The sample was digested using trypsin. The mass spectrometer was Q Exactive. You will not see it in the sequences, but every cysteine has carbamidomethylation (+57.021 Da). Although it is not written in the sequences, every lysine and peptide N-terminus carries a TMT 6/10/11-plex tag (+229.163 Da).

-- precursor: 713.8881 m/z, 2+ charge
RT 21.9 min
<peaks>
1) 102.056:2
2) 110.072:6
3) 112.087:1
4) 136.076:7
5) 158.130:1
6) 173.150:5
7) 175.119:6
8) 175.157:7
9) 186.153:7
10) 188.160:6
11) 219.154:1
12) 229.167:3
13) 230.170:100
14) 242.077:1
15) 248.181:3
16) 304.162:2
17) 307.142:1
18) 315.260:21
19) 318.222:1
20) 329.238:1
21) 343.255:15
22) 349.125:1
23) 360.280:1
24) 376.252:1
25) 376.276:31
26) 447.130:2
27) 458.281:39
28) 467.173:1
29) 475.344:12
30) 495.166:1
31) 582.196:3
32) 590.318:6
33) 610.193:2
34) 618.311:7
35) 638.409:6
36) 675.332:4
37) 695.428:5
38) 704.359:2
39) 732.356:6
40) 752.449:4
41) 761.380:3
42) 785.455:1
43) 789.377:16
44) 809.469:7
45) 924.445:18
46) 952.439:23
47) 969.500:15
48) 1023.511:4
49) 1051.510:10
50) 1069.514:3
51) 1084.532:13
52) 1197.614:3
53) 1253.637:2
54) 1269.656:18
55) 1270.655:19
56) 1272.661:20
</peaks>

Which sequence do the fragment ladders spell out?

In neutral form, the 2+ precursor at m/z 713.8881 has a mass of 1425.762 Da.

Reading the y ions from the C-terminus, with water plus a proton (19.018) as the start:
y1 376.276: +357.258 = K(+229.16)
y2 475.344: +99.068 = V
y3 638.409: +163.065 = Y
y4 695.428: +57.019 = G
y5 752.449: +57.021 = G
y6 809.469: +57.020 = G
y7 969.500: +160.031 = C(+57.02)
y8 1084.532: +115.032 = D
Last y -> MH+ (whole peptide): 342.24 = L/I with the terminal +229.16

From the N-terminus, the b series, with one proton (1.007) as its origin:
b1 343.255: +342.248 = L/I with the terminal +229.16
b2 458.281: +115.026 = D
b3 618.311: +160.030 = C(+57.02)
b4 675.332: +57.021 = G
b5 732.356: +57.024 = G
b6 789.377: +57.021 = G
b7 952.439: +163.062 = Y
b8 1051.510: +99.071 = V
Gap between the last b ion and the whole peptide (MH+, less water): 357.25 = K(+229.16)

Peptide matched to the spectrum: IDCGGGYVK, computed mass 1425.769 Da. Telling L from I takes more than these masses.

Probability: 0.99
Interpreted peaks: {"tag ion": 230.170, "b_2+": 458.281, "y_1+": 376.276, "b_7+": 952.439, "a_1+": 315.260, "a_7+": 924.445, "b_6+": 789.377, "b_1+": 343.255, "y_7+": 969.500, "y_8+": 1084.532, "y_2+": 475.344, "b_8+": 1051.510, "b_3+": 618.311, "immonium Y": 136.076, "y_6+": 809.469, "a_3+": 590.318, "y_3+": 638.409, "b_5+": 732.356, "y_4+": 695.428, "b_4+": 675.332, "y_5+": 752.449, "a_8+": 1023.511, "a_6+": 761.380, "a_5+": 704.359}